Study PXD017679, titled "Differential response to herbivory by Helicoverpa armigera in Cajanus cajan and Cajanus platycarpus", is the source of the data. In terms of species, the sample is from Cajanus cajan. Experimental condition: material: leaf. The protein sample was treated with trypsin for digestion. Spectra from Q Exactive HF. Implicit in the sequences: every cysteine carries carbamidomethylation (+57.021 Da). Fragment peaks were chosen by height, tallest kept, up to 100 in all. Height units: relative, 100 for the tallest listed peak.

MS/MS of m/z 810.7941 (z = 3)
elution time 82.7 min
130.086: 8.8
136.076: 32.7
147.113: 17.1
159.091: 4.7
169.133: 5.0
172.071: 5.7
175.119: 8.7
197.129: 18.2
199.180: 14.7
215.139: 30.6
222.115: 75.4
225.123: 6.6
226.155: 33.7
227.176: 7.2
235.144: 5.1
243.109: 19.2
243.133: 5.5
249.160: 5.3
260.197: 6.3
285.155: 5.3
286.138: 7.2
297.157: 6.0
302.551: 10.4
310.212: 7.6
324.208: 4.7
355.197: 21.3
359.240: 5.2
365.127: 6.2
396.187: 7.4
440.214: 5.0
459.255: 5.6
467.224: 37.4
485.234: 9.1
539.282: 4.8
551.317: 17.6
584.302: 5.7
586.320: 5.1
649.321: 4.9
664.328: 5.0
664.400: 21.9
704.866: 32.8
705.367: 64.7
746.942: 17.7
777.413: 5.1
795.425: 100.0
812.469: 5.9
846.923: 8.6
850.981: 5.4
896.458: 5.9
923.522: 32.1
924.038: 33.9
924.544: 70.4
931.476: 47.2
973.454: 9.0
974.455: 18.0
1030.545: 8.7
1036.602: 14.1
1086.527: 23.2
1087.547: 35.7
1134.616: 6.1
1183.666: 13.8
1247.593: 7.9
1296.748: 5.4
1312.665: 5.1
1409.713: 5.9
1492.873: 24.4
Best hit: ELGNAVPKEPVLFLKPTSSYLK
Conf.: 0.99
PTMs: none; Molecular formula: C114H184N26O32; Calculated mass: 2429.3570 Da; Explained intensity: 54%; Bond coverage: 11 of 21; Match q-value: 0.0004; Protein match: Fumarylacetoacetate hydrolase domain-containing protein 1 isogeny (KK1_004410, A0A151STN2); Protein's organism: Cajanus cajan; Residues whose order the peaks leave open: E1-L2, G3-A5, P7-E9, P10-V11, P16-Y20
Fragment matches: [(795.43, "y7"), (924.54, "y16^2+ isotope"), (467.22, "b5-18"), (924.04, "y16^2+"), (136.08, "imm Y"), (923.52, "y8"), (215.14, "a2"), (1492.87, "y13"), (664.40, "internal PKEPVL"), (355.20, "internal PKE"), (243.11, "internal GNA"), (746.94, "y13^2+"), (551.32, "internal PKEPV"), (147.11, "y1"), (1036.60, "y9"), (1183.67, "y10"), (485.23, "b5"), (130.09, "y1-17"), (310.21, "internal PVL"), (396.19, "b4-18"), (286.14, "internal PTS"), (225.12, "b2-18"), (260.20, "y2"), (1134.62, "b11"), (584.30, "b6"), (243.13, "b2"), (1296.75, "y11"), (285.16, "internal LGN"), (777.41, "y7-18"), (664.33, "b7-17"), (649.32, "internal PTSSYL")]